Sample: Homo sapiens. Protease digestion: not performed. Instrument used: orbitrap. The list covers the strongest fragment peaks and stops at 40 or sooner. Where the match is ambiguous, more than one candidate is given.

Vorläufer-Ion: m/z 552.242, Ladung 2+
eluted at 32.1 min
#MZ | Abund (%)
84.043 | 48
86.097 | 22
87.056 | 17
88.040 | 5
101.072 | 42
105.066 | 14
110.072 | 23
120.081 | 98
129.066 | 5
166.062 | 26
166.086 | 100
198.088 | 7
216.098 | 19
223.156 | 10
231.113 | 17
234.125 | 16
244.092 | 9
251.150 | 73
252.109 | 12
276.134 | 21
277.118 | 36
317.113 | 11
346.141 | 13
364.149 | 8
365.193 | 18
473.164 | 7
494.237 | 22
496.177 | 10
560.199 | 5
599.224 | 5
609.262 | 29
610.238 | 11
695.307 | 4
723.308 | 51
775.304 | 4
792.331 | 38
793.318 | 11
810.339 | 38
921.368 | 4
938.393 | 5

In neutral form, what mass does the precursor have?
Neutral mass = 2 × (m/z − 1.00728) = 1102.469 Da.

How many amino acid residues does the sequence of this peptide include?
It contains 9 residues.

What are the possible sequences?
IHNEDNSQF
Confidence in the match: 0.99

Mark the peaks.
y1+ = 166.086; y5+ = 610.238; b2+ = 251.150; b3+ = 365.193; b4+ = 494.237; b5+ = 609.262; b6+ = 723.308; b7+ = 810.339; b8+ = 938.393; y2-H2O+ = 276.134; y2-NH3+ = 277.118; y3-NH3+ = 364.149; b7-H2O+ = 792.331; b7-NH3+ = 793.318; b8-NH3+ = 921.368; a2+ = 223.156; a6+ = 695.307; internal SQ-H2O = 198.088; internal SQ = 216.098; internal NE = 244.092; internal HN = 252.109; internal NEDN = 473.164; internal HNED = 496.177; imm(E-H2O) = 84.043; imm(L/I) = 86.097; imm(N) = 87.056; imm(D) = 88.040; imm(Q) = 101.072; imm(H) = 110.072; imm(F) = 120.081

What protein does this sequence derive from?
Serine/threonine-protein kinase tousled-like 2 (TLK2, Q86UE8), residues 444 to 452.

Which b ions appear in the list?
b2, b3, b4, b5, b6, b7 and b8.

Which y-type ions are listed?
y1 and y5.